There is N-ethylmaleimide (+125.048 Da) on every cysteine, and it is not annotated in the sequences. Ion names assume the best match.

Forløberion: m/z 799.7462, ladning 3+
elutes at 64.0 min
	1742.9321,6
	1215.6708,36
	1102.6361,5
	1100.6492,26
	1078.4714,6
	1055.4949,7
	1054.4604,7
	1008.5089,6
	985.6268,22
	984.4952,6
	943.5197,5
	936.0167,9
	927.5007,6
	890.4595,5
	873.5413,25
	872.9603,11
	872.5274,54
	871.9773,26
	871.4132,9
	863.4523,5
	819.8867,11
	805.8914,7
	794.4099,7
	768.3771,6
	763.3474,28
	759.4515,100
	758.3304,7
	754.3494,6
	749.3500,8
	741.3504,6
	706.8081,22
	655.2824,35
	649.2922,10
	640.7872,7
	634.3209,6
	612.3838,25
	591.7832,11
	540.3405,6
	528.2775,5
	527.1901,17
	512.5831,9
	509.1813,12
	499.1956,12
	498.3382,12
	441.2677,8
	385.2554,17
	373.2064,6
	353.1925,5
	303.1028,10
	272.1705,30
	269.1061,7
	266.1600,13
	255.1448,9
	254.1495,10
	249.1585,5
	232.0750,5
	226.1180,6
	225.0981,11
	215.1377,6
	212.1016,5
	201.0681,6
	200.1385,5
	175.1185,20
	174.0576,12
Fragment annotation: y1 = 175.12, y2 = 272.17, y3 = 385.26, y4 = 498.34, y5 = 612.38, y6 = 759.45, y7 = 872.53, y8 = 985.63, y9 = 1100.65, y10 = 1215.67, y15 = 1742.93, y15^2+ = 871.98, y16^2+ = 936.02, b1 = 174.06, b2 = 303.10, b4 = 527.19, b5 = 655.28, b9 = 1054.46, b10^2+ = 591.78, b11^2+ = 649.29, b12^2+ = 706.81, b13^2+ = 763.35, b14^2+ = 819.89, y2-NH3 = 255.14, y15-NH3^2+ = 863.45, y16-NH3^2+ = 927.50, b4-H2O = 509.18, b11-NH3^2+ = 640.79, b13-H2O^2+ = 754.35, a4 = 499.20, internal SH = 225.10, internal HK = 266.16, internal SHK = 353.19, internal PSTNK = 528.28
Interpretation: (+42.01)-MESHKPSTNKDDLIFNIIPR - 0.99
Modifications: acetylation on the N-terminus
Molecular formula: C105H169N29O33S
Mass error: +0.4 ppm
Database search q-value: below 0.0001
Measured neutral mass: 2396.217 Da
Order not fixed by the main ion series: S3-H4, P6-N9

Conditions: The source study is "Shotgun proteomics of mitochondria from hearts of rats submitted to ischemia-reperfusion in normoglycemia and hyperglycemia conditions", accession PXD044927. The sample derives from Rattus norvegicus. Sample details: material: cardiac mitochondria; treatment: ex vivo ischemia-reperfusion; medium: hyperglycemic Krebs-Henseleit buffer. Proteolysis: trypsin. Instrument used: Q Exactive HF.